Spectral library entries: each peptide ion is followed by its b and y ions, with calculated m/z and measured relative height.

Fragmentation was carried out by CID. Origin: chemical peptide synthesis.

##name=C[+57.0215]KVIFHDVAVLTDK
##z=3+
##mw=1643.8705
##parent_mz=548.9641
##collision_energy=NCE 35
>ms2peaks
	182.097 / 1 y3^2+
	238.639 / 6 y4^2+
	251.146 / 4 b4^2+
	262.140 / 75 y2
	288.174 / 13 y5^2+
	289.133 / 64 b2
	324.681 / 3 b5^2+
	363.187 / 113 y3
	373.226 / 17 y7^2+
	388.201 / 121 b3
	393.210 / 352 b6^2+
	450.723 / 999 b7^2+
	476.271 / 145 y4
	499.269 / 354 y9^2+
	500.258 / 556 b8^2+
	501.285 / 79 b4
	535.776 / 328 b9^2+
	572.803 / 125 y10^2+
	575.340 / 190 y5
	585.310 / 310 b10^2+
	629.346 / 271 y11^2+
	641.852 / 173 b11^2+
	646.377 / 608 y6
	648.354 / 189 b5
	678.880 / 854 y12^2+
	692.376 / 88 b12^2+
	742.927 / 54 y13^2+
	745.445 / 457 y7
	749.890 / 209 b13^2+
	785.413 / 35 b6
	860.472 / 599 y8
	900.440 / 36 b7
	997.531 / 36 y9
	999.508 / 17 b8
	1070.545 / 18 b9
	1144.600 / 11 y10
	1169.614 / 23 b10
	1257.684 / 1 y11
	1282.698 / 1 b11

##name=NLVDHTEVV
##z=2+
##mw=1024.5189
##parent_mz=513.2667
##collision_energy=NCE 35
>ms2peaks
	217.155 / 148 y2
	228.134 / 193 b2
	290.148 / 2 b5^2+
	327.203 / 142 b3
	340.672 / 3 b6^2+
	346.197 / 5 y3
	350.169 / 1 y6^2+
	399.703 / 13 y7^2+
	405.193 / 120 b7^2+
	442.230 / 14 b4
	447.245 / 20 y4
	454.727 / 999 b8^2+
	456.245 / 37 y8^2+
	579.289 / 19 b5
	584.304 / 15 y5
	680.336 / 17 b6
	699.331 / 212 y6
	798.399 / 572 y7
	809.379 / 505 b7
	908.447 / 750 b8
	911.483 / 7 y8

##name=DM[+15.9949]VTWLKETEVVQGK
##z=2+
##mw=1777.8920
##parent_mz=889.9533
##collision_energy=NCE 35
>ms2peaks
	263.070 / 16 b2
	332.193 / 72 y3
	362.138 / 18 b3
	431.261 / 117 y4
	445.235 / 59 y8^2+
	463.186 / 37 b4
	509.282 / 11 y9^2+
	510.247 / 26 b8^2+
	530.330 / 114 y5
	625.292 / 51 b10^2+
	649.265 / 35 b5
	659.372 / 115 y6
	709.388 / 104 y12^2+
	724.361 / 68 b12^2+
	758.922 / 216 y13^2+
	760.420 / 128 y7
	762.349 / 121 b6
	788.390 / 40 b13^2+
	832.440 / 999 y14^2+
	889.463 / 5 y8
	1017.557 / 252 y9
	1019.487 / 71 b8
	1120.534 / 37 b9
	1130.642 / 301 y10
	1249.577 / 67 b10
	1316.721 / 105 y11
	1348.645 / 59 b11
	1417.769 / 76 y12
	1447.714 / 66 b12
	1516.837 / 12 y13
	1575.772 / 48 b13
	1632.794 / 31 b14
	1663.872 / 3 y14

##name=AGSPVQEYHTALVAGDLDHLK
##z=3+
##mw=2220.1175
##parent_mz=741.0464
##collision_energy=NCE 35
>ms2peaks
	216.098 / 12 b3
	260.197 / 13 y2
	313.151 / 24 b4
	313.187 / 24 y5^2+
	370.701 / 19 y6^2+
	397.256 / 48 y3
	399.211 / 16 y7^2+
	412.219 / 29 b5
	434.730 / 59 y8^2+
	484.264 / 100 y9^2+
	485.225 / 18 b9^2+
	512.283 / 47 y4
	540.278 / 44 b6
	540.806 / 44 y10^2+
	571.267 / 79 b11^2+
	576.325 / 113 y11^2+
	625.367 / 105 y5
	626.848 / 82 y12^2+
	627.809 / 193 b12^2+
	669.320 / 999 b7
	677.344 / 237 b13^2+
	695.378 / 196 y13^2+
	712.862 / 107 b14^2+
	776.910 / 85 y14^2+
	797.415 / 437 y7
	832.384 / 49 b8
	841.431 / 112 y15^2+
	855.428 / 41 b17^2+
	868.452 / 379 y8
	905.460 / 190 y16^2+
	912.942 / 35 b18^2+
	954.994 / 121 y17^2+
	967.521 / 160 y9
	969.442 / 31 b9
	981.471 / 76 b19^2+
	1038.013 / 51 b20^2+
	1047.037 / 40 y19^2+
	1070.490 / 9 b10
	1075.547 / 6 y20^2+
	1080.605 / 91 y10
	1141.527 / 23 b11
	1151.642 / 14 y11
	1252.690 / 20 y12
	1254.611 / 52 b12
	1353.680 / 17 b13
	1424.717 / 5 b14

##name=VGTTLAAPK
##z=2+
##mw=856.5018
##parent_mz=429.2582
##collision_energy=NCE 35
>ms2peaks
	147.113 / 34 y1
	157.097 / 237 b2
	244.166 / 585 y2
	250.166 / 18 y5^2+
	258.145 / 264 b3
	300.689 / 30 y6^2+
	315.203 / 620 y3
	351.213 / 561 y7^2+
	359.193 / 107 b4
	379.724 / 34 y8^2+
	386.240 / 577 y4
	472.277 / 232 b5
	499.324 / 425 y5
	543.314 / 265 b6
	600.372 / 655 y6
	614.351 / 303 b7
	701.419 / 999 y7
	711.404 / 34 b8
	758.441 / 683 y8

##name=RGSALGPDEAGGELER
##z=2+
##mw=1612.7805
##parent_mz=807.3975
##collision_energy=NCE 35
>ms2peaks
	301.162 / 10 b3
	304.162 / 10 y2
	372.199 / 32 b4
	417.246 / 138 y3
	442.217 / 11 b9^2+
	477.736 / 6 b10^2+
	485.283 / 67 b5
	488.223 / 4 y9^2+
	506.246 / 10 b11^2+
	534.757 / 7 b12^2+
	536.749 / 5 y10^2+
	542.305 / 56 b6
	546.288 / 19 y4
	565.260 / 4 y11^2+
	599.278 / 19 b13^2+
	603.310 / 31 y5
	621.802 / 14 y12^2+
	639.357 / 24 b7
	655.820 / 13 b14^2+
	657.320 / 44 y13^2+
	660.331 / 66 y6
	700.836 / 17 y14^2+
	720.342 / 6 b15^2+
	729.347 / 9 y15^2+
	731.368 / 306 y7
	754.384 / 999 b8
	860.411 / 917 y8
	883.427 / 227 b9
	954.464 / 77 b10
	975.438 / 62 y9
	1011.485 / 61 b11
	1068.507 / 54 b12
	1072.491 / 66 y10
	1129.512 / 116 y11
	1197.549 / 260 b13
	1242.596 / 43 y12
	1310.634 / 57 b14
	1313.633 / 18 y13
	1400.665 / 25 y14
	1439.676 / 205 b15
	1457.687 / 85 y15

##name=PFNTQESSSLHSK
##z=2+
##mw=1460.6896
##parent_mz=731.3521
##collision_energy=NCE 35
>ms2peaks
	234.145 / 37 y2
	245.128 / 46 b2
	359.171 / 93 b3
	371.204 / 111 y3
	373.196 / 4 y7^2+
	460.219 / 43 b4
	484.288 / 34 y4
	501.746 / 19 y9^2+
	552.270 / 14 y10^2+
	571.320 / 107 y5
	588.278 / 92 b5
	609.291 / 999 y11^2+
	614.783 / 80 b11^2+
	658.299 / 189 b12^2+
	658.352 / 189 y6
	682.826 / 165 y12^2+
	717.320 / 75 b6
	745.384 / 192 y7
	804.352 / 14 b7
	874.427 / 266 y8
	891.384 / 16 b8
	978.416 / 18 b9
	1002.485 / 148 y9
	1091.500 / 19 b10
	1103.533 / 182 y10
	1217.576 / 245 y11
	1228.559 / 273 b11
	1315.591 / 61 b12
	1364.644 / 23 y12

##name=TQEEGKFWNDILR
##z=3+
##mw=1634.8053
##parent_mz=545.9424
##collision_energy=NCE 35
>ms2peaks
	175.119 / 5 y1
	201.147 / 1 y3^2+
	230.114 / 113 b2
	288.203 / 15 y2
	315.682 / 3 y5^2+
	337.161 / 1 b6^2+
	359.156 / 29 b3
	401.287 / 29 y3
	408.722 / 6 y6^2+
	410.695 / 3 b7^2+
	482.256 / 15 y7^2+
	488.199 / 12 b4
	503.735 / 11 b8^2+
	516.314 / 33 y4
	545.220 / 1 b5
	560.757 / 3 b9^2+
	574.814 / 105 y9^2+
	618.270 / 14 b10^2+
	630.357 / 77 y5
	639.336 / 89 y10^2+
	673.315 / 7 b6
	703.857 / 999 y11^2+
	731.354 / 2 b12^2+
	767.886 / 16 y12^2+
	816.436 / 13 y6
	820.384 / 7 b7
	963.505 / 14 y7
	1006.463 / 9 b8
	1091.600 / 1 y8
	1120.506 / 1 b9
	1148.621 / 1 y9

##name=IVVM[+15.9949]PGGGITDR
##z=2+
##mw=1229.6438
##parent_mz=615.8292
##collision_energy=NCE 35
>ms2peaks
	175.119 / 3 y1
	213.160 / 60 b2
	290.146 / 8 y2
	312.228 / 74 b3
	338.175 / 1 y7^2+
	386.701 / 22 y8^2+
	391.194 / 31 y3
	459.264 / 288 b4
	460.219 / 166 y9^2+
	504.278 / 9 y4
	509.753 / 402 y10^2+
	556.316 / 10 b5
	559.287 / 36 y11^2+
	561.299 / 17 y5
	618.321 / 1 y6
	670.359 / 11 b7
	675.342 / 30 y7
	727.381 / 9 b8
	772.395 / 999 y8
	840.465 / 21 b9
	919.430 / 160 y9
	941.512 / 4 b10
	1018.499 / 121 y10
	1056.539 / 15 b11
	1117.567 / 3 y11

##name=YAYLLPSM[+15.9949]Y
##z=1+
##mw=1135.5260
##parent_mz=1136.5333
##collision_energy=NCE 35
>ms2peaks
	329.117 / 24 y2
	398.171 / 16 b3
	416.149 / 23 y3
	511.255 / 33 b4
	513.201 / 999 y4
	624.339 / 105 b5
	626.285 / 190 y5
	721.392 / 26 b6
	739.370 / 60 y6
	808.424 / 14 b7
	902.433 / 77 y7
	955.459 / 173 b8
	973.470 / 2 y8